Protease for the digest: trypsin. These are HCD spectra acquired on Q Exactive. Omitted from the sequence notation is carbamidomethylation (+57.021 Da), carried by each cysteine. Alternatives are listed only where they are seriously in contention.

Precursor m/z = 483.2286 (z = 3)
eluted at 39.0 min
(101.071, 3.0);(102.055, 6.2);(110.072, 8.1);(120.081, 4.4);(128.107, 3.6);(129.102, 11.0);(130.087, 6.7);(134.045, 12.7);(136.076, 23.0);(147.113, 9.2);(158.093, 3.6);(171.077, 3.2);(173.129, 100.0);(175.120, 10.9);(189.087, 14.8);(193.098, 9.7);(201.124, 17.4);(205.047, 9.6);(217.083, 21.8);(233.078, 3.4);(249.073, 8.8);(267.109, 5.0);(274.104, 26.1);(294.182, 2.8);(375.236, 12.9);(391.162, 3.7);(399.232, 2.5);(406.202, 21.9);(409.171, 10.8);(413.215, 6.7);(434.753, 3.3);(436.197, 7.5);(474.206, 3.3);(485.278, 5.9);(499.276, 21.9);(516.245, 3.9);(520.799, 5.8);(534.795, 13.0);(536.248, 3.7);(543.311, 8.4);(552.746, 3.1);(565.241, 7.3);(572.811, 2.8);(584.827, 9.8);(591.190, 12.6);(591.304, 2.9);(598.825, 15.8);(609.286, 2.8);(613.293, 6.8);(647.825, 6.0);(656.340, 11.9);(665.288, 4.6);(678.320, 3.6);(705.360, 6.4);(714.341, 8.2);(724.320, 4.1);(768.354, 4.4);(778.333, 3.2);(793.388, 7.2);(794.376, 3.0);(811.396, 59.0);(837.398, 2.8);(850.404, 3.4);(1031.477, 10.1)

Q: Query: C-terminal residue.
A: Lysine (K)

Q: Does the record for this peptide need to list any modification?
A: Modified: yes (deamidation on Q10).

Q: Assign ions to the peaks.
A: y1 +K (147.11); y3 +HE (413.22); y5 +AQ(deam) (613.29); y6 +T (714.34); y7 +P (811.40); y7++ (406.20); y9 +GY (1031.48); y9++ (516.25); b2 +SL (201.12); y1-H2O (129.10); y1-NH3 (130.09); y7-H2O (793.39); y7-NH3 (794.38); a2 (173.13); int SE-CO (189.09); int SE (217.08); int Q(deam)H (267.11); int SEG (274.10); int PTAQ(deam)H (536.25); int PTAQ(deam)HE (665.29); immonium E (102.06); immonium H (110.07); immonium Y (136.08)

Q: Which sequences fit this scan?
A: SLSEGYPTAQ(deam)HEK
P(correct): 0.95

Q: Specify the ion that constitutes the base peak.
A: That peak, m/z 173.129, is a2: the first 2 residues (SL), charge 1+, minus CO.

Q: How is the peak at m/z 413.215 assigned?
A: mz=413.215; ion=y3; description=the last 3 residues (HEK), charge 1+

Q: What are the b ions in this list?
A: b2.